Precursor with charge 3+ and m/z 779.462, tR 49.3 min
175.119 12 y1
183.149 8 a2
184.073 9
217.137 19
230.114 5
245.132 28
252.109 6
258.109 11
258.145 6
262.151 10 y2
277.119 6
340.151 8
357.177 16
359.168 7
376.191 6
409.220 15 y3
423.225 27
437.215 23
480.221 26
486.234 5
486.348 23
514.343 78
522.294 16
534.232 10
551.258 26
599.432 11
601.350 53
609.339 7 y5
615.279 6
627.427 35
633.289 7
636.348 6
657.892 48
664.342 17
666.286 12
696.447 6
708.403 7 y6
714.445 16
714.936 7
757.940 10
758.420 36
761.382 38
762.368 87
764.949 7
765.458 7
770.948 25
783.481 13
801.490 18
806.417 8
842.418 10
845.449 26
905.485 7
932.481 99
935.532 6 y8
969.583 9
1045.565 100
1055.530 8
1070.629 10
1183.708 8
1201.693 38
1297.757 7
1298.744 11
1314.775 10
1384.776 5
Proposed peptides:
1. IPQAALAKPISIPTNLVSLFSR	90%
Modified residues: none; Calculated mass: 2335.3628 Da; Cleavages seen: 6 of 21; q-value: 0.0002; Protein: Protein PAT1 homolog 1 (PATL1, Q86TB9); Location: 728-749; Order taken from the database: I1-T14, N15-L16, S18-L19

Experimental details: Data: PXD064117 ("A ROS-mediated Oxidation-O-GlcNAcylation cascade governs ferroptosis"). Species of origin: Homo sapiens. Sample details: material: gel band of OGT protein; extract: SDS-PAGE in-gel trypsin digest. Digest: trypsin. Data were collected with HCD fragmentation on Orbitrap Fusion Lumos.